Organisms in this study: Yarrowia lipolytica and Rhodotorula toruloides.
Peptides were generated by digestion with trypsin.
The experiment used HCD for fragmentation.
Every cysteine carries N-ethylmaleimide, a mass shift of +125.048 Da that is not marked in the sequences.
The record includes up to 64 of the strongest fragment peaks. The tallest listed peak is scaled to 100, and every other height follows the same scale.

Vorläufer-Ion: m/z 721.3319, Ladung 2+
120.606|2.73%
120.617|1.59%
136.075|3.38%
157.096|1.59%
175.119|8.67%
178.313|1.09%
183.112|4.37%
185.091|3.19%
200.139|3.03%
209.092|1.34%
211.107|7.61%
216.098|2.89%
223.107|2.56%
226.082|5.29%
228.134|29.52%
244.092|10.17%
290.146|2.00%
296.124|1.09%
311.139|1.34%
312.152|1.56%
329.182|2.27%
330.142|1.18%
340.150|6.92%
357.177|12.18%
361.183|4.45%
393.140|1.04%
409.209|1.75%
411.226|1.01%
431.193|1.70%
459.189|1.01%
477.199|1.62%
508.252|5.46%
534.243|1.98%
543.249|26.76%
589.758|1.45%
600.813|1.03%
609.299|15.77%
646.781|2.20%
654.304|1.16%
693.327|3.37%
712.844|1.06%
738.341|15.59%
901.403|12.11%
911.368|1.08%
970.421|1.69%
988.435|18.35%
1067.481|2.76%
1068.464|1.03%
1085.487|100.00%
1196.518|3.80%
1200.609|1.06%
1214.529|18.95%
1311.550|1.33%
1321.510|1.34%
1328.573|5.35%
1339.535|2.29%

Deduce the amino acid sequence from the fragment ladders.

Precursor m/z 721.3319 at 2+ works out to 1440.649 Da neutral mass.

We read the y series from the C-terminus, starting from water plus a proton (19.018):
y1 175.119: +156.101 = R
y2 290.146: +115.027 = D
y3 361.183: +71.037 = A
y4 508.252: +147.069 = F
y5 609.299: +101.047 = T
y6 738.341: +129.042 = E
y7 901.403: +163.062 = Y
y8 988.435: +87.032 = S
y9 1085.487: +97.052 = P
y10 1214.529: +129.042 = E
y11 1328.573: +114.044 = N
MH+ minus the last y ion: 113.08 = L/I

With a proton (1.007) as the starting point, the b ladder from the N-terminus reads:
b2 228.134: +227.127 = a gap (could be A + R, or L/I + N, or Q + V, in either order)
b3 357.177: +129.043 = E

Answer: the peptide is INEPSYETFADR, with calculated mass 1440.652 Da. Telling L from I takes more than these masses.

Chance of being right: 99%
Peak identities: 136.08 = Imm-Y; 157.10 = int(PS-28); 175.12 = y1; 185.09 = int(PS); 200.14 = a2; 211.11 = b2-17; 216.10 = int(NE-28); 226.08 = int(NE-18); 228.13 = b2; 244.09 = int(NE); 290.15 = y2; 329.18 = a3; 340.15 = b3-17; 357.18 = b3; 361.18 = y3; 477.20 = int(EPSY); 508.25 = y4; 534.24 = y9-18(2+); 543.25 = y9(2+); 609.30 = y5; 738.34 = y6; 901.40 = y7; 970.42 = y8-18; 988.44 = y8; 1067.48 = y9-18; 1068.46 = y9-17; 1085.49 = y9; 1196.52 = y10-18; 1214.53 = y10; 1311.55 = y11-17; 1328.57 = y11